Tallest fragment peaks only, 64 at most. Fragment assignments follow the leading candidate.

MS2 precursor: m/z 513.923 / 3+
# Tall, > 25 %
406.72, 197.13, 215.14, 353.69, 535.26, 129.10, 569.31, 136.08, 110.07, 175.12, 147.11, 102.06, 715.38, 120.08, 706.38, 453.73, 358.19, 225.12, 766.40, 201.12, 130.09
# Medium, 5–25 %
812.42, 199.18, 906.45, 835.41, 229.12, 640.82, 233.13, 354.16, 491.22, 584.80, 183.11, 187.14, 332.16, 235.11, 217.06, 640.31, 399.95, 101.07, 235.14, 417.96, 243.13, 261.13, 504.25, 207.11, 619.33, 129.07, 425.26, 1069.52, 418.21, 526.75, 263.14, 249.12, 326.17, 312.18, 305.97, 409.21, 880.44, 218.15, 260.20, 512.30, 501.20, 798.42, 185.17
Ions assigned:
y1 +R: 175.12
y2 +H: 312.18
y3 +L: 425.26
y4 +S: 512.30
y5 +G: 569.31
y6 +H: 706.38
y6^2: 353.69
y7 +E: 835.41
y7^2: 418.21
y8 +A: 906.45
y8^2: 453.73
y9 +Y: 1069.52
y9^2: 535.26
y10^2 +V: 584.80
b2 +EL: 243.13
y7-H2O^2: 409.21
y9-NH3^2: 526.75
y11-H2O^2: 640.31
b2-H2O: 225.12
b3-H2O: 354.16
a1: 102.06
a2: 215.14
int SL-H2O: 183.11
int SL: 201.12
int YA-CO: 207.11
int EV: 229.12
int YA: 235.11
int VY-CO: 235.14
int VY: 263.14
immonium H: 110.07
immonium Y: 136.08
y11-H2O^2 M+1: 640.82
Top candidate: ELEVYAEHGSLHR (very high, 99%)
Molecular formula: C67H102N20O22
Theoretical neutral mass: 1538.7478 Da
Intensity explained: 54%
Bonds covered: 11 of 12
Protein: Trehalose-phosphatase (H312_02554, A0A059EZB2)
Position in protein: 551-563
Organism: Anncaliia algerae
Neutral mass: 1538.747 Da
Residues the ladder does not order: E1-L2

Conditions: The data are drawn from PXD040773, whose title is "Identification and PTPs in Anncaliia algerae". Material from Anncaliia algerae was analysed. Recorded for this sample: material: purified polar tubes from germinated spores; extract: 2.5% SDS extract. The proteins were cleaved with trypsin. Instrument = Q Exactive HF; fragmentation = HCD.